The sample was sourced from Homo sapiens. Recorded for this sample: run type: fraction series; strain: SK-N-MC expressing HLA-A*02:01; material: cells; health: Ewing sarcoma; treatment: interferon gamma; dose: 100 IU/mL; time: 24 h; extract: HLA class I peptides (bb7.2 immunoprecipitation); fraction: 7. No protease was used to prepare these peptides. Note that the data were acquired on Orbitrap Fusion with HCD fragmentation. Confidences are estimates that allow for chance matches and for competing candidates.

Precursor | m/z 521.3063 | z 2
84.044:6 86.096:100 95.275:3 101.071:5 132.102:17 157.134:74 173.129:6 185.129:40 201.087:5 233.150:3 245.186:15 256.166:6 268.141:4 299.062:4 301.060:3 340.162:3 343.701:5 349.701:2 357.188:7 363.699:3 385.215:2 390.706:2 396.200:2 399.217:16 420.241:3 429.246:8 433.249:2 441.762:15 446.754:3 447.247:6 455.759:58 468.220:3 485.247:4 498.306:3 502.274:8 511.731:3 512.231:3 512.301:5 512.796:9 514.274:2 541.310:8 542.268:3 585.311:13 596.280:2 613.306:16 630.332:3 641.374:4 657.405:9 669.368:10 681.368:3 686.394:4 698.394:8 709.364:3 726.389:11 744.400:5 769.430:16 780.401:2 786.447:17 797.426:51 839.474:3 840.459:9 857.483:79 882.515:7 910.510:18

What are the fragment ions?
132.102 y1, 245.186 y2, 657.405 y5, 786.447 y6, 857.483 y7, 429.246 y7(2+), 185.129 b2, 256.166 b3, 541.310 b5, 669.368 b6, 797.426 b7, 399.217 b7(2+), 910.510 b8, 455.759 b8(2+), 839.474 y7-18, 840.459 y7-17, 420.241 y7-18(2+), 780.401 b7-17, 390.706 b7-17(2+), 446.754 b8-18(2+), 447.247 b8-17(2+), 157.134 a2, 641.374 a6, 769.430 a7, 882.515 a8, 512.301 parent-18(2+), 512.796 parent-17(2+), 201.087 internal AE, 357.188 internal AER, 485.247 internal AERQ, 542.268 internal ERQQ, 84.044 Imm-E-18, 86.096 Imm-L/I, 101.071 Imm-Q

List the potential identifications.
ALAERQQLI (confident)

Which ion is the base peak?
That peak, m/z 86.096, is Imm-L/I: the immonium ion of leucine or isoleucine.

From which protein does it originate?
RNA-binding protein 5 (RBM5, P52756), residues 591 to 599.

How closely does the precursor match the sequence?
The calculated value is m/z 521.3062, and the resulting error is +0.2 ppm.